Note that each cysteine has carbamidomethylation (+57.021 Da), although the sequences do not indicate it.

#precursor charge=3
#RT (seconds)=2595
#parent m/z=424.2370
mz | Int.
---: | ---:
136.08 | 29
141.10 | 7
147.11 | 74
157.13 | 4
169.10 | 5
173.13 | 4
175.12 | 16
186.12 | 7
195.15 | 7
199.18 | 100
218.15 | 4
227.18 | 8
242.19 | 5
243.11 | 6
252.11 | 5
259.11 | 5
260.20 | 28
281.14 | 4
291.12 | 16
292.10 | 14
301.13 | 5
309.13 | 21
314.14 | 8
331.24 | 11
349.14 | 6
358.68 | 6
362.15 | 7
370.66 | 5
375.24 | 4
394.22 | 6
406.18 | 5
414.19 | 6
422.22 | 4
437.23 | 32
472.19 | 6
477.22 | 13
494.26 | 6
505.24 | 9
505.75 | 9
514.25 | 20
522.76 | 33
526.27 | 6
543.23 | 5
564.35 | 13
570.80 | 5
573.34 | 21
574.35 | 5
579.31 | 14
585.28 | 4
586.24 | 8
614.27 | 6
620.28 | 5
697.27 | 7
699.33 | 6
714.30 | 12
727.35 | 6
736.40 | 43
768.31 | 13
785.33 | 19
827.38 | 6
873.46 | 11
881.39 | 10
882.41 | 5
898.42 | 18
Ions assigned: 147.11 is y1+ +K, 260.20 is y2+ +L, 331.24 is y3+ +A, 573.34 is y5+ +NQ, 736.40 is y6+ +Y, 873.46 is y7+ +H, 437.23 is y7++, 494.26 is y8++ +N, 522.76 is y9++ +G, 579.31 is y10++ +I, 227.18 is b2+ +LI, 242.19 is y2-H2O+, 514.25 is y9-NH3++, 570.80 is y10-NH3++, 199.18 is a2+, 243.11 is internal NQ, 252.11 is internal NH, 301.13 is internal HY, 309.13 is internal GNH, 314.14 is internal NQA, 422.22 is internal IGNH, 543.23 is internal HYNQ, 136.08 is imm. Y
What it could be: {"LIGNHYNQALK": 0.99}
Formula: C57H91N17O16
Precursor error: +4.9 ppm
Matched intensity: 60%
Cleavages seen: 9 of 10

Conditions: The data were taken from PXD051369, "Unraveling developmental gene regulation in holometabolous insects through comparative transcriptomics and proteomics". Organism: Bombyx mori. The sample: material: whole animal; time: egg, freshly laid (white); stage: egg. Protein digestion was performed with trypsin. How were the spectra acquired? On Orbitrap Exploris 480, using HCD.